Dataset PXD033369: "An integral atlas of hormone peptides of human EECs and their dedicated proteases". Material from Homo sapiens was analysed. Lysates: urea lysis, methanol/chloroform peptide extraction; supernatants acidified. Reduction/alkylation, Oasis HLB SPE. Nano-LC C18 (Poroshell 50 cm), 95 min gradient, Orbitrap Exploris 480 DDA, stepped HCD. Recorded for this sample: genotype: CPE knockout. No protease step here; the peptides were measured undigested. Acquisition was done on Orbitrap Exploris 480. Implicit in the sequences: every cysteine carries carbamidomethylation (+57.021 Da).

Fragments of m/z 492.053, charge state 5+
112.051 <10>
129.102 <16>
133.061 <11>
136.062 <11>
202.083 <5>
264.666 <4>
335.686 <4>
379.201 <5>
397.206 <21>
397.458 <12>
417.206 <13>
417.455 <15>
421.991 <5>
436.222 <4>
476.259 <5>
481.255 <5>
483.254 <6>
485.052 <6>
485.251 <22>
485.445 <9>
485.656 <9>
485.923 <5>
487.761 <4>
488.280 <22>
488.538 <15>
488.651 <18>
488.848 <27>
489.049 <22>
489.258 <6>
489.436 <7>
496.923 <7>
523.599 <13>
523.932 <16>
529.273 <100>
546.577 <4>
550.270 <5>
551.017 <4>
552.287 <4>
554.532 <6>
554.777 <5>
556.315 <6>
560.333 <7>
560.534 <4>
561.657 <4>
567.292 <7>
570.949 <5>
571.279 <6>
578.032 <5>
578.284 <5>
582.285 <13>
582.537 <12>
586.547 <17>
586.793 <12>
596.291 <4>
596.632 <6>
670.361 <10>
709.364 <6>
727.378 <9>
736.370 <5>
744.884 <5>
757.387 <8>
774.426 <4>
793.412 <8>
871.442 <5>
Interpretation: LQRSANSNPAMAPRERKAGCKN
Probability correct: 0.90
Runners-up: n/a
Theoretical neutral mass: 2455.2285 Da; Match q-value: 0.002; Species: Homo sapiens; Precursor neutral mass: 2455.229 Da; Stretches of unproven order: L1-A5, M11-K21
Assignments: 133.061: y1, 335.686: b6++, 379.201: b7++, 436.222: b8++, 488.651: parent-NH3^5, 488.848: parent-NH3^5 isotope, 489.049: parent-NH3^5 2nd isotope, 496.923: y13+++, 529.273: y14+++, 556.315: b5, 567.292: y15+++, 596.291: y16+++, 670.361: b6, 709.364: y12++, 736.370: y13-NH3++, 744.884: y13++, 757.387: b7, 793.412: y14++, 871.442: b8